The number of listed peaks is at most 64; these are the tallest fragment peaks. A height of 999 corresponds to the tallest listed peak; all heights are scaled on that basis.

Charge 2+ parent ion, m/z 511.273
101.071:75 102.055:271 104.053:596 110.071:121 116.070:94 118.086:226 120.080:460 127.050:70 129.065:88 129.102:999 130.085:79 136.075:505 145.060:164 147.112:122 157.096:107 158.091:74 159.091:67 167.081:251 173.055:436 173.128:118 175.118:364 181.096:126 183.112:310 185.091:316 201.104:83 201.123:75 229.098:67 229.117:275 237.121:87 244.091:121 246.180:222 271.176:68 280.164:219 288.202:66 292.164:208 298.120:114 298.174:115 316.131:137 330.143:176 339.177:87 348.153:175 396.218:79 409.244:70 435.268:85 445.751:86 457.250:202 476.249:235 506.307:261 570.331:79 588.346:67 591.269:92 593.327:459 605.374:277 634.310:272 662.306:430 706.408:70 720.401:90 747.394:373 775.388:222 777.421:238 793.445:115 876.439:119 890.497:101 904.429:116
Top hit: MPSLPSYKV
Certainty: 99%
Modified residues: none
Backbone bonds with an ion: 7 of 8
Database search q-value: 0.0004
Protein: Transketolase (TKT, P29401)
Position in protein: 303-311
Precursor neutral mass: 1020.531 Da
Order taken from the database: P5-S6
Fragment annotation: 104.053 [imm(M)], 118.086 [y1+], 136.075 [imm(Y)], 201.104 [a2+], 229.098 [b2+], 246.180 [y2+], 280.164 [PSL-H2O internal], 298.120 [b3-H2O+], 298.174 [PSL internal], 316.131 [b3+], 330.143 [PSY-H2O internal], 348.153 [PSY internal], 409.244 [y3+], 445.751 [y8++], 476.249 [PSYK internal], 593.327 [y5+], 706.408 [y6+], 793.445 [y7+], 890.497 [y8+]

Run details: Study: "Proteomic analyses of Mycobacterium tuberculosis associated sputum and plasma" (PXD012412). Organisms in this study: Mycobacterium tuberculosis and Homo sapiens. Conditions of this sample: extract: FASP tryptic digest. Enzyme: trypsin. How were the spectra acquired? On Q Exactive, using HCD.